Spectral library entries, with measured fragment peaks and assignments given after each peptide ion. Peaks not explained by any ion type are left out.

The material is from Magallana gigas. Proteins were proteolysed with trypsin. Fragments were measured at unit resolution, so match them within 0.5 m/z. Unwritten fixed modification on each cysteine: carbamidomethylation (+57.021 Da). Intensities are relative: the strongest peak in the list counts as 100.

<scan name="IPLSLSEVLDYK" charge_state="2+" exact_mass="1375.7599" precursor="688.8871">
<masses>310.30 393.36 411.38 425.31 506.40 524.42 538.35 623.63 632.60 637.37 680.15 811.62 839.62 840.54 853.51 854.52 952.61 966.52 967.52 1053.56 1054.57 1067.63 1068.60 1166.67 1167.74 1263.66</masses>
<heights>17.0 4.4 4.0 6.1 5.0 4.7 4.5 9.8 100.0 5.9 22.2 4.9 15.5 4.2 30.3 9.6 4.7 10.5 4.4 26.5 13.0 25.3 12.7 15.2 7.7 4.2</heights>
<ion>"y2" "b4-H2O" "b4" "y3" "b5-H2O" "b5" "y4" "y11-H2O²⁺" "y11²⁺" "y5" "precursor-H2O²⁺" "a8" "b8" "b8 isotope" "y7" "y7 isotope" "b9" "y8" "y8 isotope" "y9" "y9 isotope" "b10" "b10 isotope" "y10" "y10 isotope" "y11"</ion>
</scan>
Conf.: very high, 99%

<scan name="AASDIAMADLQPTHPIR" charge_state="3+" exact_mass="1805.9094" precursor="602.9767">
<masses>345.26 360.85 440.21 458.21 481.44 511.33 529.15 539.02 549.83 555.91 574.48 640.00 642.24 660.38 675.58 720.44 732.00 789.66 828.33 833.14 868.69</masses>
<heights>3.3 9.1 5.4 14.1 11.9 3.2 7.5 13.3 40.8 8.3 19.1 46.4 2.7 2.8 91.6 2.7 23.4 13.3 3.0 100.0 4.1</heights>
<ion>"b4" "y6²⁺" "b5-H2O" "b5" "y8²⁺" "b6-H2O" "b6" "y9²⁺" "y15-H2O³⁺" "y15³⁺" "y10²⁺" "y11²⁺" "b7-H2O" "b7" "y12²⁺" "y6" "y13²⁺" "y14²⁺" "b9-H2O" "y15²⁺" "y16²⁺"</ion>
</scan>
Conf.: very high, 99%

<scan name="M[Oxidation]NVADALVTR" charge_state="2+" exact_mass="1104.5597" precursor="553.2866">
<masses>245.07 262.11 276.22 361.21 362.19 375.29 432.21 488.30 544.46 559.32 674.36 675.32 714.23 731.32 745.39 746.39 830.37 844.44 845.43</masses>
<heights>5.4 25.7 12.6 48.0 6.2 15.7 8.0 10.1 62.4 13.1 28.6 8.2 7.4 8.1 100.0 27.5 6.7 20.8 7.4</heights>
<ion>"b2-NH3" "b2" "y2" "b3" "b3 isotope" "y3" "b4" "y4" "precursor-H2O²⁺" "y5" "y6" "y6 isotope" "b7-NH3" "b7" "y7" "y7 isotope" "b8" "y8" "y8 isotope"</ion>
</scan>
Conf.: very high, 99%